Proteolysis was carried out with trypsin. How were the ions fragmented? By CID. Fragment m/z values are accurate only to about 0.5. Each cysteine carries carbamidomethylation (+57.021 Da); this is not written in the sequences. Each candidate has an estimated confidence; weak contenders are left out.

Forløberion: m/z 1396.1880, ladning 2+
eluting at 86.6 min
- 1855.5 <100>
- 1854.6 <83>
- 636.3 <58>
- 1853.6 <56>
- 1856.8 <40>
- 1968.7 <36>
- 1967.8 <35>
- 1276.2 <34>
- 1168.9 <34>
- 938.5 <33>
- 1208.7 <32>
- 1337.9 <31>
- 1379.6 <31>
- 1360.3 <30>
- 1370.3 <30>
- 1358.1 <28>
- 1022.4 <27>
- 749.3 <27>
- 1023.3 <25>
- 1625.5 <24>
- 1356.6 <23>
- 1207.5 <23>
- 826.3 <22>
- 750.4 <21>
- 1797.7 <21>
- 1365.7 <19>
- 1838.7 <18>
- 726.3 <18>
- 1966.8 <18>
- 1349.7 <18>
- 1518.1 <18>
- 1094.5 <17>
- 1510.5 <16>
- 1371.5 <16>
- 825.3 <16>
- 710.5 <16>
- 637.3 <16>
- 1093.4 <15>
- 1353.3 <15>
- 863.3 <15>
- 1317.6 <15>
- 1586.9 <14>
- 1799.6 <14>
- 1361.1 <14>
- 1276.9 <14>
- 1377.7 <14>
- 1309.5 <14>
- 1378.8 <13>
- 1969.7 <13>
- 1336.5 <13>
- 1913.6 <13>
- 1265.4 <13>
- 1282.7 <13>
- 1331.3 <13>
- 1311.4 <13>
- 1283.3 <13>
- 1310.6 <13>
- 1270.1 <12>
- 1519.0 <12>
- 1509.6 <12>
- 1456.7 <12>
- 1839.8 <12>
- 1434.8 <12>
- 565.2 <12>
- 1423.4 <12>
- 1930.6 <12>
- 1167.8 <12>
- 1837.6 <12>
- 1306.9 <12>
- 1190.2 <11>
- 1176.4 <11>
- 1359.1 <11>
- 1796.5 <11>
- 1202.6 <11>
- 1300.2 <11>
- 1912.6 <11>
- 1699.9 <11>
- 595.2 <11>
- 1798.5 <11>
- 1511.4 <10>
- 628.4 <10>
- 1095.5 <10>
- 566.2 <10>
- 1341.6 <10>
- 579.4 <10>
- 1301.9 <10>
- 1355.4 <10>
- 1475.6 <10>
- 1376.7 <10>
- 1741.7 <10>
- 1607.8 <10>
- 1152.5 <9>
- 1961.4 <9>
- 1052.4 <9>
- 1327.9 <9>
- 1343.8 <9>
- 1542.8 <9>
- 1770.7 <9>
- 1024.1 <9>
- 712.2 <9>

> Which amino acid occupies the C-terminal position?
R = arginine.

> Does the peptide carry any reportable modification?
No reportable modification.

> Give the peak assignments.
y_5 (636.3); y_17 (1853.6); b_9 (938.5); y_8 (1022.4); y_6 (749.3); y_10 (1207.5); b_7 (726.3); y_18 (1966.8); b_8 (825.3); y_5 13C (637.3); y_9 (1093.4); y_13 (1509.6); y_4 (565.2); a_14 (1341.6)

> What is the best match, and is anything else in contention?
LDLDGLVVIGGDDSNTNACLLAENFR
Match confidence: high, 85%
Next best: LDLDGIVVIGGDDSNTNACLLAENFR (very low, 15%)
Leucine and isoleucine cannot be told apart here.

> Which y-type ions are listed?
y4, y5, y6, y8, y9, y10, y13, y17 and y18.